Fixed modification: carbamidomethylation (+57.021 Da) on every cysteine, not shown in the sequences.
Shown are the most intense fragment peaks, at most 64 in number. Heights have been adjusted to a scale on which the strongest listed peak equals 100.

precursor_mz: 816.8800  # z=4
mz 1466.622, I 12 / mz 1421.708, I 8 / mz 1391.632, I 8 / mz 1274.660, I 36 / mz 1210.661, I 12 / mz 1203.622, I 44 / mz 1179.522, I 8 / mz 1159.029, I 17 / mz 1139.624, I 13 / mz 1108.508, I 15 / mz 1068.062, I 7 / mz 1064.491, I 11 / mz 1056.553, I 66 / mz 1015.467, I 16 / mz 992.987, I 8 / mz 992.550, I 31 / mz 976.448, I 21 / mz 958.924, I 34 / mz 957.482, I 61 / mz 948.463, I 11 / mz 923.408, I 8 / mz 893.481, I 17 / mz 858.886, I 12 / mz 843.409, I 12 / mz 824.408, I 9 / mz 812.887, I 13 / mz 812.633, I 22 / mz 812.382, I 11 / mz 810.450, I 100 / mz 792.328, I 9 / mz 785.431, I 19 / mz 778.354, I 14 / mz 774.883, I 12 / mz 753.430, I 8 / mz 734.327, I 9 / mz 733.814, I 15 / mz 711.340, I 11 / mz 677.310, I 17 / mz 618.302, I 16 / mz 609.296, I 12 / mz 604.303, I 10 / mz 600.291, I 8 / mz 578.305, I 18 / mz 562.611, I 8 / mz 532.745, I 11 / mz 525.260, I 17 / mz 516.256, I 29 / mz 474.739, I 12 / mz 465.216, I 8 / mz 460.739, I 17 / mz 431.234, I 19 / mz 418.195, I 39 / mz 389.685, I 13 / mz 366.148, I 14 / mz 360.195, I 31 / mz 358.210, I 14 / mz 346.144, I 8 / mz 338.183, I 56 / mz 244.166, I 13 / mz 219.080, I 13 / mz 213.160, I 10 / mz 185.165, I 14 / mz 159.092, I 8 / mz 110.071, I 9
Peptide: RGNTPHDGITWIAEHLADTDSGKDSHDYR
Posterior probability: 99%
PTMs: none
Chemical formula: C138H206N44O49
Intensity explained: 44%
Cleavages seen: 15 of 28
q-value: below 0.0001
Protein match: Transmembrane protein (TGME49_258870, S8F787)
Location: 197-225
Neutral mass: 3263.491 Da
Order not shown by the fragments: R1-D7, A17-D18, T19-D20, S21-K23, S25-D27, Y28-R29
Fragment ions: 110.071 -> imm(H) | 159.092 -> imm(W) | 338.183 -> y2 | 389.685 -> b7²⁺ | 418.195 -> b8²⁺ | 474.739 -> b9²⁺ | 516.256 -> b10-H2O²⁺ | 525.260 -> b10²⁺ | 532.745 -> y9²⁺ | 562.611 -> b15³⁺ | 609.296 -> b11-H2O²⁺ | 618.302 -> b11²⁺ | 677.310 -> y5 | 733.814 -> y13²⁺ | 774.883 -> b14²⁺ | 778.354 -> b7 | 792.328 -> y6 | 812.382 -> prec-H2O⁴⁺ | 812.633 -> prec-NH3⁴⁺ | 812.887 -> prec-NH3⁴⁺ 13C | 843.409 -> b15²⁺ | 858.886 -> y15²⁺ | 923.408 -> y16²⁺ | 948.463 -> b9 | 958.924 -> y17²⁺ | 976.448 -> b27³⁺ | 992.987 -> b18²⁺ | 1015.467 -> y18²⁺ | 1064.491 -> y9 | 1108.508 -> y19²⁺ | 1159.029 -> y20²⁺ | 1466.622 -> y13
Probable second peptide in the scan: LVM[+15.9949]AFVM[+15.9949]PNLQNPK/2 at m/z 817.43, with 213.160 -> b2 | 244.166 -> y2 | 358.210 -> y3 | 360.195 -> b3 | 431.234 -> b4 | 578.305 -> b5 | 810.450 -> y7 | 824.408 -> b7 | 957.482 -> y8 | 1056.553 -> y9 | 1203.622 -> y10 | 1274.660 -> y11

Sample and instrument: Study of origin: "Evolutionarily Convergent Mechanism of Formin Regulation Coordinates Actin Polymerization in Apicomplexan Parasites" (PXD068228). The sample derives from Toxoplasma gondii ME49. Sample conditions: strain: ME49; extract: in-gel tryptic digest. Protein digestion was performed with trypsin. Recorded on Orbitrap Eclipse.